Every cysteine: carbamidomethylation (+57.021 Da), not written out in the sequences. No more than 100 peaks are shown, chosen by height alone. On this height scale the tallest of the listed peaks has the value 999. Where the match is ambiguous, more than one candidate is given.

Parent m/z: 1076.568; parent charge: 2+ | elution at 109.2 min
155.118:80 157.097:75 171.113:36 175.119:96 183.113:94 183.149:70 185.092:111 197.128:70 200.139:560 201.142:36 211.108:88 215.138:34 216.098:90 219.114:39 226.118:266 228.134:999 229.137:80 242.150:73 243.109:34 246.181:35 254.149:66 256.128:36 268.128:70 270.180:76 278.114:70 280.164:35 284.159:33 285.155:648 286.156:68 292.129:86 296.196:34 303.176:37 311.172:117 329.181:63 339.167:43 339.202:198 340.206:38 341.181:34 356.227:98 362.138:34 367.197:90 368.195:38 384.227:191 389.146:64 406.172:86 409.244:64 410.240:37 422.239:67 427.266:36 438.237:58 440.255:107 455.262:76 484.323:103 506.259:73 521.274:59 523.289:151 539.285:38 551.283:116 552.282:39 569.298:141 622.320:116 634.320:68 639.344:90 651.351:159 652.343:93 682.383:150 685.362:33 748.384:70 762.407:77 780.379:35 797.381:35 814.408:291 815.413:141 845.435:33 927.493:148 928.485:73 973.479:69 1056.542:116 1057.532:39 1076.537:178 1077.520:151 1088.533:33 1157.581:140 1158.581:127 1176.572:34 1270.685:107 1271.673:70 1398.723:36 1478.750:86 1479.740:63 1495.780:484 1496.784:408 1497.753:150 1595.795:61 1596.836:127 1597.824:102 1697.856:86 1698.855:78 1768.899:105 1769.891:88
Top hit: NIGVATTPQLTEIYQNYVK (near certain)
Modified residues: none | Molecular formula: C97H154N24O31 | Calculated mass: 2151.1212 Da | Backbone bonds with an ion: 16 of 18 | Order taken from the database: N1-I2, V18-K19
Marked peaks: 228.134 -> b2; 285.155 -> b3; 200.139 -> a2; 1495.780 -> y12; 1496.784 -> y12 iso1; 814.408 -> y6; 226.118 -> internal-PQ; 339.202 -> internal-PQL; 384.227 -> b4; 651.351 -> y5; 523.289 -> y4; 927.493 -> y7; 815.413 -> y6 iso1; 1157.581 -> y9; 1158.581 -> y9 iso1; 1596.836 -> y13; 1056.542 -> y8; 1270.685 -> y10; 1768.899 -> y15; 356.227 -> a4; 639.344 -> b7-18; 367.197 -> b4-17; 1769.891 -> y15 iso1; 211.108 -> b2-17; 292.129 -> internal-YQ; 406.172 -> internal-YQN; 1478.750 -> y12-17; 1697.856 -> y14; 229.137 -> b2 iso1; 1698.855 -> y14 iso1; 270.180 -> internal-IGV; 455.262 -> b5; 157.097 -> internal-GV; 242.150 -> internal-QL; 506.259 -> y4-17; 197.128 -> internal-LT-18; 278.114 -> internal-NY; 268.128 -> b3-17; 748.384 -> y12^2; 634.320 -> y5-17; 286.156 -> b3 iso1; 409.244 -> y3; 329.181 -> internal-GVAT; 438.237 -> b5-17; 340.206 -> internal-PQL iso1; 539.285 -> b6-17; 171.113 -> internal-IG; 427.266 -> a5; 201.142 -> a2 iso1; 1398.723 -> y11; 246.181 -> y2; 797.381 -> y6-17; 243.109 -> internal-QN; 215.138 -> internal-LT

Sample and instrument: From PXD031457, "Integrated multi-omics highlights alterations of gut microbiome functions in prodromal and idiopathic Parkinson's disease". The digest was prepared with trypsin. The spectra were recorded on Q Exactive HF.